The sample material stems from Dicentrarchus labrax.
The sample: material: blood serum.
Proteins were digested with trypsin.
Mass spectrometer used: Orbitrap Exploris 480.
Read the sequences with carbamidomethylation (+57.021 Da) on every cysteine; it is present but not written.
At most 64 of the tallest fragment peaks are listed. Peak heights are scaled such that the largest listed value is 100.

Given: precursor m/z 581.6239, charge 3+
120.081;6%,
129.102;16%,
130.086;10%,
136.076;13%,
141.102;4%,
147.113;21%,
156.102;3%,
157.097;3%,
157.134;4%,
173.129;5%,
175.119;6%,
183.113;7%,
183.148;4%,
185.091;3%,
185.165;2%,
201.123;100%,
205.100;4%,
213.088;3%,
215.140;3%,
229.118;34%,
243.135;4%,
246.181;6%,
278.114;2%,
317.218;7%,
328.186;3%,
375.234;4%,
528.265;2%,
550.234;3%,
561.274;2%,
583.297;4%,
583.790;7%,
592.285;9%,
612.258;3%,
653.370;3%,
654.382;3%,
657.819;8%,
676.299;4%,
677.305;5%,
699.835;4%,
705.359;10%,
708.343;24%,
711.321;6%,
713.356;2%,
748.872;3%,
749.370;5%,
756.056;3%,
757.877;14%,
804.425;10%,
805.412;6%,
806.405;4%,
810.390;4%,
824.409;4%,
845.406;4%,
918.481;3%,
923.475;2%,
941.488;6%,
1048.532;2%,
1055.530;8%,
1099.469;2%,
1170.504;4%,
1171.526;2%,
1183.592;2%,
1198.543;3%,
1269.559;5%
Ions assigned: 147.113: y1+ +K; 246.181: y2+ +V; 317.218: y3+ +A; 705.359: y6+ +ICD; 804.425: y7+ +V; 941.488: y8+ +H; 1055.530: y9+ +N; 528.265: y9++; 1183.592: y10+ +Q; 657.819: y11++ +M; 708.343: y12++ +T; 757.877: y13++ +V; 229.118: b2+ +DL; 328.186: b3+ +V; 129.102: y1-H2O+; 130.086: y1-NH3+; 923.475: y8-H2O+; 583.297: y10-H2O++; 583.790: y10-NH3++; 699.835: y12-NH3++; 748.872: y13-H2O++; 749.370: y13-NH3++; 805.412: y14-H2O++; 201.123: a2+
Proposed peptides:
1) DLVTMQNHVICDAVK [very strong, 99%]
Elemental formula: C73H123N21O24S2
Monoisotopic mass: 1741.8491 Da
Mass error: +0.4 ppm
Explained intensity: 66%
Backbone bonds with an ion: 11 of 14
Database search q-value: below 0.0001
Species: Dicentrarchus labrax
Observed mass: 1741.850 Da